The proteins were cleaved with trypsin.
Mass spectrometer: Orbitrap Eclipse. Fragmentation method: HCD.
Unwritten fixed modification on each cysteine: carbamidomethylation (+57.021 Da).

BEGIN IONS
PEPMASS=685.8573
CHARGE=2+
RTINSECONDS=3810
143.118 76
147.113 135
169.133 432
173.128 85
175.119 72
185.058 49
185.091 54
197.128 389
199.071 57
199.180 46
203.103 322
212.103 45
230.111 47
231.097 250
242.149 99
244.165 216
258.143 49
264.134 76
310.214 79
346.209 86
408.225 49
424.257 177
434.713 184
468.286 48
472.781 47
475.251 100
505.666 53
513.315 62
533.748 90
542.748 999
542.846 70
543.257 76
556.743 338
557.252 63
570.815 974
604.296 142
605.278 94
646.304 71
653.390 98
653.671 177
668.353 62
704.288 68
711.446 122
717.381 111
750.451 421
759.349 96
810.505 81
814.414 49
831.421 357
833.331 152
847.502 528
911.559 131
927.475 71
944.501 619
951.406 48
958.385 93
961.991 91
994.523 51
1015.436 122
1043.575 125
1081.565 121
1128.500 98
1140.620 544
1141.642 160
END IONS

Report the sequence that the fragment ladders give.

For the precursor at m/z 685.8573 in charge state 2+, the neutral mass is 1369.700 Da.

We read the y series from the C-terminus, starting from water plus a proton (19.018):
y1 147.113: +128.095 = K
y3 346.209: +199.096 = a gap, perhaps A + Q
y4 475.251: +129.042 = E
y5 604.296: +129.045 = E
y6 717.381: +113.085 = L/I
y7 831.421: +114.040 = N
y8 944.501: +113.080 = L/I
y9 1043.575: +99.074 = V
y10 1140.620: +97.045 = P
From the last y ion to the whole peptide (MH+): 230.09 = a gap, perhaps E + T

Sequence with mass gaps: {230.09}PVLNLEE{199.096}K. Leu and Ile weigh the same, so both are written L.

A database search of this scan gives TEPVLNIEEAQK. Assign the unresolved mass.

The gap of 230.09 is TE, calculated 230.090.
The gap of 199.096 is AQ, calculated 199.096.
The peptide's calculated mass is 1369.709 Da.

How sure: confident
Marked peaks: [(147.11, "y1"), (346.21, "y3"), (475.25, "y4"), (604.30, "y5"), (717.38, "y6"), (831.42, "y7"), (944.50, "y8"), (1043.58, "y9"), (1140.62, "y10"), (570.82, "y10²⁺"), (231.10, "b2"), (258.14, "y2-NH3"), (927.48, "y8-NH3"), (203.10, "a2"), (310.21, "internal PVL"), (424.26, "internal PVLN")]